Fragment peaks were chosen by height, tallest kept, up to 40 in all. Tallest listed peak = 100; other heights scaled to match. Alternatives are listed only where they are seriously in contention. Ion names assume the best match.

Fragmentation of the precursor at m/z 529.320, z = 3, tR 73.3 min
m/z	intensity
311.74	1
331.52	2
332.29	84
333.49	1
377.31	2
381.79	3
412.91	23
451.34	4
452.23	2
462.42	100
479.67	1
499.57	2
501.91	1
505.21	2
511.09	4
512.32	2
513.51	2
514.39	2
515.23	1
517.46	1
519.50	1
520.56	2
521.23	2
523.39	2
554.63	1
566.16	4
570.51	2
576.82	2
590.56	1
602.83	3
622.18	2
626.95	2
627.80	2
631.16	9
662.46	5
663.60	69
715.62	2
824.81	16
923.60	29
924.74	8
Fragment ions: 332.29 (y3(2+)); 377.31 (b4(2+)); 381.79 (y4(2+)); 412.91 (b5(2+)); 451.34 (y1); 452.23 (y1 isotope); 462.42 (b6(2+)); 511.09 (b7(2+)); 566.16 (y2); 663.60 (y3); 824.81 (b5); 923.60 (b6); 924.74 (b6 isotope)
Peptide: (tmtpro)-VSVYAVPDK(tmtpro) [firm]
Elemental formula: C61[13C]14H122N12[15N]4O20 | Monoisotopic mass: 1584.9372 Da | Order not shown by the fragments: V1-Y4

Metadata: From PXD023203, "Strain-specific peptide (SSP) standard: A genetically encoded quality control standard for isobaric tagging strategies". The sample comes from Mus musculus. A TMTpro 16-plex reference sample built from liver proteomes of eight genetically divergent mouse strains serves as a standard to measure reporter-ion interference, using peptides carrying strain-specific missense variants. The same mixed standard was injected in triplicate with three acquisition methods (high-resolution MS2, SPS-MS3, real-time-search MS3), each with and without FAIMS ion mobility. The sample: material: liver; mixed channels: liver from 8 mouse strains (129S1/SvImJ, A/J, C57BL/6J, CAST/EiJ, NOD/ShiLtJ, NZO/HlLtJ, PWK/PhJ, WSB/EiJ). Proteins were cut into peptides with trypsin. Acquisition details: instrument Orbitrap Eclipse, fragmentation CID. Fragment m/z values are accurate only to about 0.5.